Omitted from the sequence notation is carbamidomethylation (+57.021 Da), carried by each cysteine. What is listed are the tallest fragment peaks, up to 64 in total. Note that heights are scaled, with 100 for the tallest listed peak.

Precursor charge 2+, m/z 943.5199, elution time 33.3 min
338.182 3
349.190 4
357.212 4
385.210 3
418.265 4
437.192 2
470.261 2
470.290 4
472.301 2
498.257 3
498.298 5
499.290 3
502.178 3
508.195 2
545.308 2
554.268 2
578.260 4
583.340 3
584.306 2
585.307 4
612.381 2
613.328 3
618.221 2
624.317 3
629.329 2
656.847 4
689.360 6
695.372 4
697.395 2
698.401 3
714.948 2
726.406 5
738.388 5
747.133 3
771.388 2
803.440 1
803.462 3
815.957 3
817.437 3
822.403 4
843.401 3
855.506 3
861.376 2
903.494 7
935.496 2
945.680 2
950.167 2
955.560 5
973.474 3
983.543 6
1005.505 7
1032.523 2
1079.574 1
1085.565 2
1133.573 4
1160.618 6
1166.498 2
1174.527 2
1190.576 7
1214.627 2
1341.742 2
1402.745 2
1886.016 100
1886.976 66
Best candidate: LAAELLDKETLSGEQIR (probable)
Modified residues: none | Elemental formula: C81H140N22O29 | Calculated mass: 1885.0157 Da | Error: +5.1 ppm | Explained intensity: 15% | Bonds covered: 7 of 16 | Organism: Chlamydomonas reinhardtii | Neutral mass: 1885.025 Da
Marked peaks: 545.308 [y4]; 689.360 [y6]; 903.494 [y8]; 1032.523 [y9]; 1160.618 [y10]; 385.210 [b4]; 498.298 [b5]; 726.406 [b7]; 983.543 [b9]; 1341.742 [b13]; 585.307 [y5-NH3]; 629.329 [y11-H2O²⁺]; 357.212 [a4]

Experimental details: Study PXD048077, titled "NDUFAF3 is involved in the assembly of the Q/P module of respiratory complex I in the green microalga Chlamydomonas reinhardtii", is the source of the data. Organism: Chlamydomonas reinhardtii. The study asks how mitochondrial complex I, including the ferredoxin bridge and carbonic anhydrase domain, is assembled in Chlamydomonas reinhardtii, focusing on the assembly factor NDUFAF3. Mitochondria from a strain with C-terminally 3xFLAG-tagged NDUFAF3 were used for anti-FLAG immunoprecipitations, compared with wild-type mitochondria. Protein G immunoprecipitations with or without TYKY antibodies were also run, and interacting proteins were identified by mass spectrometry. Sample conditions: material: purified mitochondria; extract: immunoprecipitation eluate. The peptides result from digestion with trypsin. Which instrument? Q Exactive.